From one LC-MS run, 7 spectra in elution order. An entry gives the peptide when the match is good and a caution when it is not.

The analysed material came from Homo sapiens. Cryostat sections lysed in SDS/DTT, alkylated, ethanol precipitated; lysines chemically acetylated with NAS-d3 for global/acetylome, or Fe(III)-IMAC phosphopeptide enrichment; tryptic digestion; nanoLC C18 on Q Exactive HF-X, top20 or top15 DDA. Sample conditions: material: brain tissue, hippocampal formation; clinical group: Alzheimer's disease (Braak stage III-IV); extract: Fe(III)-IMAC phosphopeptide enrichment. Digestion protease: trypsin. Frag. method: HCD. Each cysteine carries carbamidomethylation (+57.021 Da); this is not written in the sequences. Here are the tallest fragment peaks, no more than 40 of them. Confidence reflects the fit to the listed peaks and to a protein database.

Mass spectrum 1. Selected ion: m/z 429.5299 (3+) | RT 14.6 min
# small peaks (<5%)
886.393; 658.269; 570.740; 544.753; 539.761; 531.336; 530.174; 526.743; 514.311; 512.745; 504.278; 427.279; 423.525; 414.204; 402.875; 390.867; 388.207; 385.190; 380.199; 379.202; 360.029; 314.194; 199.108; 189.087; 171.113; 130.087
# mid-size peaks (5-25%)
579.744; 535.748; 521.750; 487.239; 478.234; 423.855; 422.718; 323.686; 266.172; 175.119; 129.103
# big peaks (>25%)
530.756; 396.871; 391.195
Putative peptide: KSES(ph)EDSIRR (prob. 0.99)
Peak labels:
* 530.756 = y9-H3PO4++
* 396.871 = parent-H3PO4+++
* 266.172 = y4++
* 487.239 = y8-H3PO4++
* 423.855 = parent-NH3+++
* 422.718 = y7-H3PO4++
* 175.119 = y1
* 323.686 = y5++
* 579.744 = y9++
* 388.207 = y6++
* 658.269 = b6-H3PO4
* 314.194 = y2-NH3
* 531.336 = y4
* 514.311 = y4-NH3
* 427.279 = y3-NH3
* 379.202 = y6-H2O++
* 570.740 = y9-H2O++
* 423.525 = parent-H2O+++
* 199.108 = b2-NH3

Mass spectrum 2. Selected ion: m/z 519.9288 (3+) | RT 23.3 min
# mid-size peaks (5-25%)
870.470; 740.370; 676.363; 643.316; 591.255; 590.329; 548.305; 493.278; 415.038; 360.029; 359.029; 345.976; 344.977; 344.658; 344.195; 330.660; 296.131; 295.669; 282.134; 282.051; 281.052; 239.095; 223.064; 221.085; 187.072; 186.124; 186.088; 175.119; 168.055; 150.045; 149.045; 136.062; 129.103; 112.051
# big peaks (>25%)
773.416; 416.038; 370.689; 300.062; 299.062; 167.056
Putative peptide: S(ph)KTPPPPPQTAQTK (prob. 0.45); or SKT(ph)PPPPPQTAQTK (prob. 0.40)
Too few site-determining ions to place the modification firmly.
Peak labels for the leading candidate:
* 773.416 = y7
* 295.669 = b6-H3PO4++
* 493.278 = b5-H3PO4
* 129.103 = y1-H2O
* 344.658 = b6++
* 296.131 = b5++
* 870.470 = y8
* 548.305 = y5
* 591.255 = b5
* 344.195 = b7-H3PO4++
* 590.329 = b6-H3PO4
* 676.363 = y6

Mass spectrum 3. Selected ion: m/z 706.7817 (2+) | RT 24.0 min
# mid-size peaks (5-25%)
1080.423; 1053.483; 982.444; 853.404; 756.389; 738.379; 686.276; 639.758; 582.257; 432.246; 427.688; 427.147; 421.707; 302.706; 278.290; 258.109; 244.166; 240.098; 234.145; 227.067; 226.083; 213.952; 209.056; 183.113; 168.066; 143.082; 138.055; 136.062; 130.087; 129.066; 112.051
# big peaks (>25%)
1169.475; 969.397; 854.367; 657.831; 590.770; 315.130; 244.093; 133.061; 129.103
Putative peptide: DQAEDPASS(ph)PTSK (prob. 0.75); or DQAEDPAS(ph)SPTSK (prob. 0.25)
Too few site-determining ions to place the modification firmly.
Peak labels for the leading candidate:
* 244.093 = b2
* 854.367 = y8
* 315.130 = b3
* 969.397 = y9
* 129.103 = y1-H2O
* 1169.475 = y11
* 1080.423 = y10-H2O
* 227.067 = b2-NH3
* 756.389 = y8-H3PO4
* 432.246 = y4
* 130.087 = y1-NH3
* 226.083 = b2-H2O
* 234.145 = y2
* 427.147 = b4-NH3
* 686.276 = y6
* 427.688 = y8++

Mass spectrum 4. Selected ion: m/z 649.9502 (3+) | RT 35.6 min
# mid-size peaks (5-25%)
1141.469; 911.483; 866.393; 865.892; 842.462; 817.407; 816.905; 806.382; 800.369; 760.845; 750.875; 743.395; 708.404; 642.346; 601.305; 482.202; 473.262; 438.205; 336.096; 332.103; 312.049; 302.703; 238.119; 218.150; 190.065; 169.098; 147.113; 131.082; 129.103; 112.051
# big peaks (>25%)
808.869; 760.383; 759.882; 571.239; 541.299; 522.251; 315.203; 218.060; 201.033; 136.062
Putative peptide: GCNPSGHTQS(ph)VTTPEPAK (prob. 0.80); or GCNPSGHT(ph)QSVTTPEPAK (prob. 0.10); or GCNPS(ph)GHTQSVTTPEPAK (prob. 0.10)
Too few site-determining ions to place the modification firmly.
Peak labels for the leading candidate:
* 218.060 = b2
* 315.203 = y3
* 541.299 = y5
* 760.383 = y15-H3PO4++ isotope
* 808.869 = y15++
* 759.882 = y15-H3PO4++
* 743.395 = y7
* 190.065 = a2
* 817.407 = y16-H3PO4++ isotope
* 866.393 = y16++ isotope
* 642.346 = y6
* 129.103 = y1-H2O
* 816.905 = y16-H3PO4++
* 169.098 = int PA
* 865.892 = y16++
* 332.103 = b3
* 147.113 = y1
* 842.462 = y8
* 218.150 = y2
* 911.483 = y9-H3PO4

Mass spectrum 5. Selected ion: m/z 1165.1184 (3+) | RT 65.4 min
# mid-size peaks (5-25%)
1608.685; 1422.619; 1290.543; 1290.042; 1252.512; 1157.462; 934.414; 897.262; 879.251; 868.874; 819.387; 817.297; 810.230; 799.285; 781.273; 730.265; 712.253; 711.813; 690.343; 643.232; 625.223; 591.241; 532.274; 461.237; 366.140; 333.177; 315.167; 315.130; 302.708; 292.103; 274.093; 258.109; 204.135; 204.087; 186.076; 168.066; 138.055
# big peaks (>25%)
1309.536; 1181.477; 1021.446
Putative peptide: EGGGDS(ph)SASSPTEEEQEQGEIGACSDEGTAQEGK (prob. 0.45); or EGGGDSS(ph)ASSPTEEEQEQGEIGACSDEGTAQEGK (prob. 0.45); or EGGGDSSASS(ph)PTEEEQEQGEIGACSDEGTAQEGK (prob. 0.05)
Too few site-determining ions to place the modification firmly.
Peak labels for the leading candidate:
* 1309.536 = y13
* 1181.477 = y11
* 1021.446 = y10
* 690.343 = y7
* 1290.543 = y24++ isotope
* 817.297 = b10-H3PO4
* 1422.619 = y14
* 532.274 = y5
* 204.135 = y2
* 1252.512 = y12
* 333.177 = y3
* 1608.685 = y16
* 461.237 = y4
* 819.387 = y8
* 643.232 = b8-H3PO4
* 711.813 = y14++
* 1290.042 = y24++
* 730.265 = b9-H3PO4
* 934.414 = y9
* 591.241 = y11++
* 315.130 = int EQG
* 897.262 = b10-H2O
* 258.109 = int EQ
* 810.230 = b9-H2O
* 315.167 = y3-H2O
* 868.874 = y17++

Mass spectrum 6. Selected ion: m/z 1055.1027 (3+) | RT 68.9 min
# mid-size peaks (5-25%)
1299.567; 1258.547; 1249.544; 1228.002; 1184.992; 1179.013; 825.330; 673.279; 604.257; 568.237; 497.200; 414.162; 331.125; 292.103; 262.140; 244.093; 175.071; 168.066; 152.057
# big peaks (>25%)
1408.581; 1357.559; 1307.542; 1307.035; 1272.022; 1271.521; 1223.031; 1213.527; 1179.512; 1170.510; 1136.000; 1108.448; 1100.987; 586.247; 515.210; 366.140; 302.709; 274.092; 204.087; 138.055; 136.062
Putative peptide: SSSSTTASSS(ph)PSTVIHGANSEPADSTEMDDK (prob. 0.80); or SSSSTTASS(ph)SPSTVIHGANSEPADSTEMDDK (prob. 0.10); or another sequence or form (prob. 0.10)
Too few site-determining ions to place the modification firmly.
Peak labels for the leading candidate:
* 1272.022 = y24++ isotope
* 1100.987 = y21++
* 1108.448 = y10
* 1307.542 = y25++ isotope
* 1271.521 = y24++
* 1357.559 = y26++
* 1179.512 = y23-H3PO4++ isotope
* 1307.035 = y25++
* 331.125 = b4-H2O
* 244.093 = b3-H2O
* 1249.544 = b14-H3PO4
* 497.200 = y9-H2O++
* 825.330 = y7
* 262.140 = y2
* 1228.002 = y23++
* 175.071 = b2
* 604.257 = b7-H2O
* 1179.013 = y23-H3PO4++

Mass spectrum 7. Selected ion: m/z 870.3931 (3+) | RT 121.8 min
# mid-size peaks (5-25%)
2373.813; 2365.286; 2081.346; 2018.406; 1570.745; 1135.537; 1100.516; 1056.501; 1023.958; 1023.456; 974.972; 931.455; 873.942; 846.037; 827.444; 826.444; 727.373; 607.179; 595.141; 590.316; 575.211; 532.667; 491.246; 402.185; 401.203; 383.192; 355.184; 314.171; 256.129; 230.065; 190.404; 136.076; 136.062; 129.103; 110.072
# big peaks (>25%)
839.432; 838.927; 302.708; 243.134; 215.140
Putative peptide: LEASYSDS(ph)PPGEEDLLVHVAEGSK (prob. 0.80); or LEASYS(ph)DSPPGEEDLLVHVAEGSK (prob. 0.05)
Too few site-determining ions to place the modification firmly.
Peak labels for the leading candidate:
* 243.134 = b2
* 215.140 = a2
* 838.927 = y16++
* 314.171 = b3
* 1023.958 = y19++ isotope
* 136.076 = imm. Y
* 727.373 = y7
* 401.203 = b4
* 491.246 = y5
* 383.192 = b4-H2O
* 1023.456 = y19++
* 826.444 = y8
* 129.103 = y1-H2O
* 110.072 = imm. H
* 590.316 = y6
* 355.184 = y7-H2O++